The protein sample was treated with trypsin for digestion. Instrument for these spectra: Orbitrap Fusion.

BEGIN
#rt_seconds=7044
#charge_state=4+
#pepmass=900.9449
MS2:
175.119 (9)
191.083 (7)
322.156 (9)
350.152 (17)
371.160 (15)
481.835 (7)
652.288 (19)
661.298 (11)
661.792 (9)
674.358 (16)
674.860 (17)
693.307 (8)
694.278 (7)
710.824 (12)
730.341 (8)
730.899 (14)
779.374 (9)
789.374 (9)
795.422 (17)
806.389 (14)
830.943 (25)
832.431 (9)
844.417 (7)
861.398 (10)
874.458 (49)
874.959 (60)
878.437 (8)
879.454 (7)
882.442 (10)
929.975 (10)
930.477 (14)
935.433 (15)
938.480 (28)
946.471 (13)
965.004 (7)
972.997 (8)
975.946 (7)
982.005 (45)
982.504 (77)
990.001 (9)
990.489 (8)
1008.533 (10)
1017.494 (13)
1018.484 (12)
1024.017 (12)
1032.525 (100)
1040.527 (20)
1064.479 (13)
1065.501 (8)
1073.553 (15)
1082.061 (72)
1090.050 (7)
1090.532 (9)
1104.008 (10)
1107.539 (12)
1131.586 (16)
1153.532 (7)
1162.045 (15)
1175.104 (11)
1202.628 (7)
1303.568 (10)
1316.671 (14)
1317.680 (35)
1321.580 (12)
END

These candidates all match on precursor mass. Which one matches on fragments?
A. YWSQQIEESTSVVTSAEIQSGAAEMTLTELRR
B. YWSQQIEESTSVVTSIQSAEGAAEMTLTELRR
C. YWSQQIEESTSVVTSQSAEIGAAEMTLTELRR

YWSQQIEESTSVVTSQSAEIGAAEMTLTELRR, listed as C. b and y ions that find a matching peak: 13 for A, 13 for B and 17 for C.

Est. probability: 0.99
Fragment matches: 175.119 = y1 | 322.156 = a2 | 350.152 = b2 | 674.358 = y12 2+ | 674.860 = y12 2+ iso1 | 693.307 = b5 | 730.899 = y13 2+ | 795.422 = y14 2+ | 806.389 = b6 | 830.943 = y15 2+ | 874.458 = y16 2+ | 874.959 = y16 2+ iso1 | 929.975 = y17-NH3 2+ | 930.477 = y17-NH3 2+ iso1 | 935.433 = b7 | 938.480 = y17 2+ | 972.997 = y18-H2O 2+ | 982.005 = y18 2+ | 982.504 = y18 2+ iso1 | 1024.017 = y19-NH3 2+ | 1032.525 = y19 2+ | 1064.479 = b8 | 1073.553 = y20-NH3 2+ | 1082.061 = y20 2+ | 1131.586 = y21 2+ | 1175.104 = y22 2+ | 1202.628 = y10-NH3 | 1321.580 = b11-H2O